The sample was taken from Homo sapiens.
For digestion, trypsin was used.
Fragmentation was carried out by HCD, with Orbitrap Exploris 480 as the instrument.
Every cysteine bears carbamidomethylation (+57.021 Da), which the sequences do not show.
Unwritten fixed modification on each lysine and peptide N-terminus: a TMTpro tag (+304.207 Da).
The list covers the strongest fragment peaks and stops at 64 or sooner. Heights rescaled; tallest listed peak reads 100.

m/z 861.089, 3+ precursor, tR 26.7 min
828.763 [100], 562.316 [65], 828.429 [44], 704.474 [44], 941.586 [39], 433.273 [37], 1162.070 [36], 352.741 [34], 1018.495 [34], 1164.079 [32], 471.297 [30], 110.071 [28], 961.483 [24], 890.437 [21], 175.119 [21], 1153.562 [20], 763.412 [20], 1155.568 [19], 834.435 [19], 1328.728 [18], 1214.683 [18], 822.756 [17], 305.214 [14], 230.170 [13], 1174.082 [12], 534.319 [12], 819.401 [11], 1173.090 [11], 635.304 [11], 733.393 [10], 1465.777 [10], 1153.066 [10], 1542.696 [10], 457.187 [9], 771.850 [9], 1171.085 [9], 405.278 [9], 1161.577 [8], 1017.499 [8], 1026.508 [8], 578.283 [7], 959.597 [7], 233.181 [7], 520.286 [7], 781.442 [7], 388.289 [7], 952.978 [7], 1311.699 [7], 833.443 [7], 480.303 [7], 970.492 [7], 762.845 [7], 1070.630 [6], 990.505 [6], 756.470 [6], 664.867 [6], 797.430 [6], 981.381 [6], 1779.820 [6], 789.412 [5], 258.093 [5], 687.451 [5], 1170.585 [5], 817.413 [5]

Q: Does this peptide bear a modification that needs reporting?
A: Yes. To report: phosphorylation on S14.

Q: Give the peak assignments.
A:
- y1 +R, 175.119
- y3 +PK, 704.474
- y3²⁺, 352.741
- y6²⁺ +PAS(+79.97), 520.286
- b1 +Q, 433.273
- b2 +E, 562.316
- b4 +PC, 819.401
- b5 +A, 890.437
- b6 +Q, 1018.495
- b7²⁺ +H, 578.283
- b8²⁺ +N, 635.304
- b11 +GSE, 1542.696
- b11²⁺, 771.850
- y3-NH3, 687.451
- y6-H3PO4, 941.586
- y6-H3PO4²⁺, 471.297
- y7-H3PO4, 1070.630
- y9-H3PO4, 1214.683
- y10-H3PO4, 1328.728
- y10-H3PO4²⁺, 664.867
- y11-H3PO4, 1465.777
- y11-H3PO4²⁺, 733.393
- y12-H3PO4²⁺, 797.430
- y15-H3PO4²⁺, 961.483
- b11-H2O²⁺, 762.845
- b14-H3PO4, 1779.820
- a1, 405.278
- a2, 534.319
- a6, 990.505
- precursor-H3PO4³⁺, 828.429
- internal PC, 258.093
- internal PCAQ, 457.187
- imm H, 110.071
- tag ion, 305.214
- precursor-H3PO4³⁺ 13C, 828.763

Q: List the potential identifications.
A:
  QEPCAQHNGSEPAS(+79.97)PKR: firm, 99%